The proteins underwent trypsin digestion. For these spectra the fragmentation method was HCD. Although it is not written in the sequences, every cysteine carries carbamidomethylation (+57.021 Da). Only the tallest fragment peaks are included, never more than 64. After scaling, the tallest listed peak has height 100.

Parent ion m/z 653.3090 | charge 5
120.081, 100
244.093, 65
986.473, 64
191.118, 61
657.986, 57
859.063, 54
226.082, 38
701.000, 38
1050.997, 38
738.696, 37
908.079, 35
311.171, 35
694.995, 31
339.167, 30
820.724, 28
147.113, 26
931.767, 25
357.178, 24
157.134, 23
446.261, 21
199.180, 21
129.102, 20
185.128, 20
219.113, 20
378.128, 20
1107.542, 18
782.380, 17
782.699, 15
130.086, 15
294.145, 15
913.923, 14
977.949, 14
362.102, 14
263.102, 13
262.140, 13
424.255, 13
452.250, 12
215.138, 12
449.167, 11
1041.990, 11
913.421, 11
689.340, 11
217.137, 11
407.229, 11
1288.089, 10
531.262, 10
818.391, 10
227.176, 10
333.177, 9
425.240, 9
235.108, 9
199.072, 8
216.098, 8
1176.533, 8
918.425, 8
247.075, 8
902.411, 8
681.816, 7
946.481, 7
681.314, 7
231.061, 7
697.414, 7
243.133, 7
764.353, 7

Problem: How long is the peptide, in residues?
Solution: 27 amino acid residues.

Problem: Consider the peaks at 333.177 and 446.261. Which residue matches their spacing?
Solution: With a residue mass of 113.084, leucine or isoleucine (L/I) matches the gap of 113.084.

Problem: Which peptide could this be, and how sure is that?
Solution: ENIIAFDDMIEPYRLHEDDKEQDIADK
Certainty: very high

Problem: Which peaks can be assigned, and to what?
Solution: y1 147.113; y2 262.140; y3 333.177; y4 446.261; y6 689.340; y7 818.391; y8 946.481; y9++ 531.262; y10 1176.533; y16++ 986.473; y16+++ 657.986; y17++ 1050.997; y17+++ 701.000; y18++ 1107.542; y18+++ 738.696; y19+++ 782.380; y20+++ 820.724; y21++ 1288.089; y21+++ 859.063; y22+++ 908.079; y23+++ 931.767; b2 244.093; b3 357.178; b8 918.425; y1-H2O 129.102; y1-NH3 130.086; y16-NH3++ 977.949; y17-H2O++ 1041.990; b2-H2O 226.082; b3-H2O 339.167; b4-H2O 452.250; a2 216.098; internal-IA-CO 157.134; internal-IA 185.128; internal-AF-CO 191.118; internal-II-CO 199.180; internal-IE-CO 215.138; internal-AF 219.113; internal-II 227.176; internal-DD 231.061; internal-FD-CO 235.108; internal-IE 243.133; internal-DM 247.075; internal-FD 263.102; internal-DDM 362.102; internal-FDD 378.128; internal-AFDD 449.167; imm. F 120.081

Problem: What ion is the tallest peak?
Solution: m/z 120.081: imm. F, the immonium ion of phenylalanine.

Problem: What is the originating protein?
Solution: Solute carrier family 12 member 2 (Slc12a2, P55012, Mus musculus), residues 1092 to 1118.

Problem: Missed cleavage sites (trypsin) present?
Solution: The sequence shows 2: after R14 and K20.